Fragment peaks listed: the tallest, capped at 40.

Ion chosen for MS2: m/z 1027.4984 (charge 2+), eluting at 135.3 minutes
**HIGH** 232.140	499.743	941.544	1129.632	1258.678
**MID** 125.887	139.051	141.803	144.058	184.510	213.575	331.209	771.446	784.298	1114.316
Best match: GESSSSGGFESTGLNNVIVGR [90%]
PTMs: none
Monoisotopic mass: 2052.9712 Da
Cleavages seen: 6 of 20
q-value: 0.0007
Fragment ions:
| m/z | ion |
|---|---|
| 232.14 | y2 |
| 331.21 | y3 |
| 771.45 | y7 |
| 941.54 | y9 |
| 1129.63 | y11 |
| 1258.68 | y12 |

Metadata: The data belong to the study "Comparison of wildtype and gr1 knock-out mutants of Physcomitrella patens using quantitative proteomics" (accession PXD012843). Species: Physcomitrium patens. For digestion, trypsin was used. The fragmentation method was HCD, and the measurements were made on Q Exactive.